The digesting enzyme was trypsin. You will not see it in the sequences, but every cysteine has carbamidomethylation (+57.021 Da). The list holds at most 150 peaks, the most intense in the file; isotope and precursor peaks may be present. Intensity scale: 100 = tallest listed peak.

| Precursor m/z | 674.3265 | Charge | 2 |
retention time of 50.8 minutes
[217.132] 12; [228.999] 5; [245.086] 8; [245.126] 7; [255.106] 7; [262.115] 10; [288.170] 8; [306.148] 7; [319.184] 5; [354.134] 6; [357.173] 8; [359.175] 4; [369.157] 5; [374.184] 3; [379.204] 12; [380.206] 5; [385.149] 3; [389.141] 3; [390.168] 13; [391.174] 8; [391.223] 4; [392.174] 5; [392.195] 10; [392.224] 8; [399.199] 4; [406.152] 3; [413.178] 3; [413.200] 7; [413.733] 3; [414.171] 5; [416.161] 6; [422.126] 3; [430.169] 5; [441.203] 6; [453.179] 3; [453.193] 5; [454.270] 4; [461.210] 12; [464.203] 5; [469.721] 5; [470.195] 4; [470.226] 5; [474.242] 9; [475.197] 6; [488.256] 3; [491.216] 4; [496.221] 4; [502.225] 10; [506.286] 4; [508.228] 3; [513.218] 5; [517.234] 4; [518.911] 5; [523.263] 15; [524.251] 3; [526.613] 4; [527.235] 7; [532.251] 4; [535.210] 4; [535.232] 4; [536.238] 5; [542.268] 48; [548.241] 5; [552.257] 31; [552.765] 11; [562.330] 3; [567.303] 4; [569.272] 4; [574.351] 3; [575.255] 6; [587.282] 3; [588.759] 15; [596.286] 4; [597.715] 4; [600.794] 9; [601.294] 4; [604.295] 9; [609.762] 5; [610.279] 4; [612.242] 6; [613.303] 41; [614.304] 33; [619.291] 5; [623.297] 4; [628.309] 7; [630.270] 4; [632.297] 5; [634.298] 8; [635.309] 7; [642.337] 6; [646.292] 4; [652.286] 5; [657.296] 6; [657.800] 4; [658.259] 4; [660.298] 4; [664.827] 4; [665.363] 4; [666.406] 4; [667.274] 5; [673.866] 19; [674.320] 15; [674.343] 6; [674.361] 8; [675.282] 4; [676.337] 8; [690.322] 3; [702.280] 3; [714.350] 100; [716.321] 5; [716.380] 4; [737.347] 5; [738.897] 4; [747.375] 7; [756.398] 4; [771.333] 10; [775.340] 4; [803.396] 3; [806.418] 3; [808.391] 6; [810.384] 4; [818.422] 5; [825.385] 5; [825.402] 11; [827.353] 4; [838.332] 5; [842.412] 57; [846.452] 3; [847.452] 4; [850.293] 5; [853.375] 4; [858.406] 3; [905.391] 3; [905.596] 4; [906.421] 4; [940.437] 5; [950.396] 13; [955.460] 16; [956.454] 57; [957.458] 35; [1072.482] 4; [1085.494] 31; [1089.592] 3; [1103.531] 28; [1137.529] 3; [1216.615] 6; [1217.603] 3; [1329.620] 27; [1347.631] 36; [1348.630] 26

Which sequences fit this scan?
* MIFNQTAYFGR: 0.99

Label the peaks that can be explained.
a2: 217.13
b2: 245.13
internal-FN: 262.12
b3-H2O: 374.18
y3: 379.20
y3 M+1: 380.21
b3: 392.20
y7-NH3++: 413.20
y8-H2O++: 469.72
y8-NH3++: 470.23
y4: 542.27
y9++: 552.26
y5-NH3: 596.29
y5: 613.30
y5 M+1: 614.30
b5: 634.30
precursor++: 674.32
y6: 714.35
y7-NH3: 825.39
y7: 842.41
y8: 956.45
y8 M+1: 957.46
y9-H2O: 1085.49
y9: 1103.53
y10: 1216.62

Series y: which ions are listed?
y3, y4, y5, y6, y7, y8, y9 and y10.